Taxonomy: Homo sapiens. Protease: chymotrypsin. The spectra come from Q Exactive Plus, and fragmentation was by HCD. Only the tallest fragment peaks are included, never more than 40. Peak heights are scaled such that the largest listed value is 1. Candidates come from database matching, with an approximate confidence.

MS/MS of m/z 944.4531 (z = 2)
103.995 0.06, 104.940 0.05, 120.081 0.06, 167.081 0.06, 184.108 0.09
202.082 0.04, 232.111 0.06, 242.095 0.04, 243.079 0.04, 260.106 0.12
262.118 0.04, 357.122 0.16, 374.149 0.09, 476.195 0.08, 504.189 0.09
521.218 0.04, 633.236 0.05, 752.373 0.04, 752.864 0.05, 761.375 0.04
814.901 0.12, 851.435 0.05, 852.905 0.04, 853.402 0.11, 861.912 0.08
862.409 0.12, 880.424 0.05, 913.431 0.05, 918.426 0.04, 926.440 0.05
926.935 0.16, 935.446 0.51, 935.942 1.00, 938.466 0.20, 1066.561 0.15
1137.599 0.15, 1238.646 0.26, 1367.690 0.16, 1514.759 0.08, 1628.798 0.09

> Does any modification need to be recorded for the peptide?
No modification to report.

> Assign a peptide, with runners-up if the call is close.
QMNFETAKSRVTQSNF - 99%

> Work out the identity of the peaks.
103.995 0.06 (?), 104.940 0.05 (?), 120.081 0.06 (Imm-F), 167.081 0.06 (?), 184.108 0.09 (?)
202.082 0.04 (internal-SN), 232.111 0.06 (a2), 242.095 0.04 (b2-H2O), 243.079 0.04 (b2-NH3), 260.106 0.12 (b2)
262.118 0.04 (y2-H2O), 357.122 0.16 (b3-NH3), 374.149 0.09 (b3), 476.195 0.08 (?), 504.189 0.09 (b4-NH3)
521.218 0.04 (b4), 633.236 0.05 (b5-NH3), 752.373 0.04 (b13-H2O 2+), 752.864 0.05 (b13-NH3 2+), 761.375 0.04 (b13 2+)
814.901 0.12 (y14 2+), 851.435 0.05 (y7), 852.905 0.04 (b15-H2O 2+), 853.402 0.11 (b15-NH3 2+), 861.912 0.08 (b15 2+)
862.409 0.12 (b15 2+ iso1), 880.424 0.05 (y15 2+), 913.431 0.05 (?), 918.426 0.04 (?), 926.440 0.05 (?)
926.935 0.16 (?), 935.446 0.51 (precursor-H2O 2+), 935.942 1.00 (precursor-NH3 2+), 938.466 0.20 (y8), 1066.561 0.15 (y9)
1137.599 0.15 (y10), 1238.646 0.26 (y11), 1367.690 0.16 (y12), 1514.759 0.08 (y13), 1628.798 0.09 (y14)

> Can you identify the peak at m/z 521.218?
Identity of m/z 521.218: b4 - the first 4 residues (QMNF), charge 1+.